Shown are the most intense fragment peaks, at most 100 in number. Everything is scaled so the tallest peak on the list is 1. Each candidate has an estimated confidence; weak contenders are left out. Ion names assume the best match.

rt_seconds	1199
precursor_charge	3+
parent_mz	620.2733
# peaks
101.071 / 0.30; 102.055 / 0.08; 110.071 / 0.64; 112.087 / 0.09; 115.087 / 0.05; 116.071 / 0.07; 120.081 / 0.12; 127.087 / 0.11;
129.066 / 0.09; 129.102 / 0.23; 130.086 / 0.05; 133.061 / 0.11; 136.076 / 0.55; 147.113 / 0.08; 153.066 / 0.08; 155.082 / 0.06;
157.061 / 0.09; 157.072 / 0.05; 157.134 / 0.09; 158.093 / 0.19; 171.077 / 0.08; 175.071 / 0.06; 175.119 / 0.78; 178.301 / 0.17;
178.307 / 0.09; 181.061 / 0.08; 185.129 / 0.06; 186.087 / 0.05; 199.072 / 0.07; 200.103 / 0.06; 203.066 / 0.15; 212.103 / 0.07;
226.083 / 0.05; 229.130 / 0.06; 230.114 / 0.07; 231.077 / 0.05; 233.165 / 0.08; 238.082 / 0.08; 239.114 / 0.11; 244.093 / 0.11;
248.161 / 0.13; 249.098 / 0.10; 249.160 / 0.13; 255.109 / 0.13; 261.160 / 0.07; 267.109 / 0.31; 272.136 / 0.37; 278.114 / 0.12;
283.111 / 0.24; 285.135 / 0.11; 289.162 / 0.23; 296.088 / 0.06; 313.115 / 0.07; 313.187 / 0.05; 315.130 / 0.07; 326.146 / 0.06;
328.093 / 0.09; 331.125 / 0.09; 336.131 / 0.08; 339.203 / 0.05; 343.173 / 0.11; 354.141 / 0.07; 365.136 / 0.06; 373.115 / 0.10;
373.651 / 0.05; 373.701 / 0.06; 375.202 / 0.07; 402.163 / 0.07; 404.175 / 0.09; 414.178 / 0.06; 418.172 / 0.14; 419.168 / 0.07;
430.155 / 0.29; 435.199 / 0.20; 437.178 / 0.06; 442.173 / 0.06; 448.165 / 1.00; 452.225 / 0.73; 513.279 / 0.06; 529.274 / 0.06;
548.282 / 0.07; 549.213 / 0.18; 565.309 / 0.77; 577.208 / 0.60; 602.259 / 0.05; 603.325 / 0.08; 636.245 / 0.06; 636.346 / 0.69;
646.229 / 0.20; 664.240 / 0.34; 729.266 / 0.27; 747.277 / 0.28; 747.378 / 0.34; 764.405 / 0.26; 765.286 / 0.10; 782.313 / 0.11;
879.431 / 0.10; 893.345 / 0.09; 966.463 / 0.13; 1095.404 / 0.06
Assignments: 175.119: y1+, 289.162: y2+, 452.225: y3+, 565.309: y4+, 636.346: y5+, 764.405: y6+, 879.431: y7+, 966.463: y8+, 448.165: b3+, 577.208: b4+, 664.240: b5+, 765.286: b6+, 893.345: b7+, 1095.404: b9+, 158.093: y1-NH3+, 272.136: y2-NH3+, 435.199: y3-NH3+, 548.282: y4-NH3+, 747.378: y6-NH3+, 430.155: b3-H2O+, 646.229: b5-H2O+, 747.277: b6-H2O+, 549.213: a4+, 636.245: a5+, 157.134: internal AL-CO, 175.071: internal SD-CO, 185.129: internal AL, 200.103: internal QA, 203.066: internal SD, 212.103: internal TQ-H2O, 230.114: internal TQ, 244.093: internal DQ, 278.114: internal YN, 313.115: internal QSD-H2O, 313.187: internal QAL, 315.130: internal DQA, 331.125: internal QSD, 402.163: internal SDQA, 404.175: internal STQS, 101.071: imm. Q, 102.055: imm. E, 110.071: imm. H, 112.087: imm. R-NH3, 120.081: imm. F, 136.076: imm. Y
Ranking:
* M[+15.9949]FH[+15.9949]ESTQSDQALYNR (confidence 75%)
* something else (confidence 25%)
Precursor neutral mass: 1857.798 Da

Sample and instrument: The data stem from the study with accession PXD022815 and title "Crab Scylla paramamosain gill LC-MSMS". Sample species: Scylla paramamosain. The digestion used trypsin. Instrument: Orbitrap Fusion Lumos; fragmentation: HCD.